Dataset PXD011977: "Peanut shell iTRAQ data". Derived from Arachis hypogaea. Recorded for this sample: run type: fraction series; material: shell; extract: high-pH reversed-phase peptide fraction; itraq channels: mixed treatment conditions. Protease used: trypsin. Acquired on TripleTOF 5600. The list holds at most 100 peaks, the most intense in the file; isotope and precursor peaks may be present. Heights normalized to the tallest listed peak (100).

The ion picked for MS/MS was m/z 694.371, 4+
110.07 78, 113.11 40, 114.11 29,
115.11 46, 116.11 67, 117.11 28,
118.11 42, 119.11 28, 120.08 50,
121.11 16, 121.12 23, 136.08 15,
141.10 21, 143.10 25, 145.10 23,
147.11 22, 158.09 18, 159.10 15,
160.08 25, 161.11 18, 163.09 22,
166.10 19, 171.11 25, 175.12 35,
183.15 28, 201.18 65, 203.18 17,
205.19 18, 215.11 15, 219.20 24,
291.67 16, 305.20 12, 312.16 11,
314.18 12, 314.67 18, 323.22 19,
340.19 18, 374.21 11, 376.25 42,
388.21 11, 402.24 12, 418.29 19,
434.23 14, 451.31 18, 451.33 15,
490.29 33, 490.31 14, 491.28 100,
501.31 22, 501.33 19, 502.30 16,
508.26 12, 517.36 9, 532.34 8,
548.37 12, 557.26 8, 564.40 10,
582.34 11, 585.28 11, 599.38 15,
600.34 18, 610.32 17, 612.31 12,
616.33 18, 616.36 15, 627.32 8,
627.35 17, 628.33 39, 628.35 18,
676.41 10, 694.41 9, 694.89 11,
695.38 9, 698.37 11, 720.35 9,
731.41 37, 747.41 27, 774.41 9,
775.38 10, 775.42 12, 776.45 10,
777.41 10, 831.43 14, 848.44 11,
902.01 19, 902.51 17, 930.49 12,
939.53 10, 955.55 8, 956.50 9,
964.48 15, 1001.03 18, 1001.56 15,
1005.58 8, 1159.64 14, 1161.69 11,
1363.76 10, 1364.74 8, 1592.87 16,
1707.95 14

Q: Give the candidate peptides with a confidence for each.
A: [iTRAQ8plex]-ANHFPTPLEVSNK[iTRAQ8plex]DDVAVGR (firm)

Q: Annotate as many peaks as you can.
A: 110.07 (imm. H), 116.11 (reporter), 115.11 (reporter), 118.11 (reporter), 376.25 (b1), 113.11 (reporter), 175.12 (y1), 490.29 (b2), 114.11 (reporter), 117.11 (reporter), 119.11 (reporter), 121.12 (reporter), 501.31 (y5), 902.01 (y14++), 1001.03 (y16++), 616.33 (y6), 610.32 (b3-NH3), 627.35 (b3), 902.51 (y14++ iso1), 1592.87 (y12), 121.11 (reporter), 215.11 (y2-NH3), 314.18 (b3++), 402.24 (y4), 848.44 (b18+++), 582.34 (y8++), 774.41 (b4), 1364.74 (y10)

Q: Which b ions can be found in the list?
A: b1, b2, b3, b4 and b18.

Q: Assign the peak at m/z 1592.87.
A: The m/z 1592.87 peak is y12, meaning the last 12 residues (EVSNKDDVAVGR), charge 1+.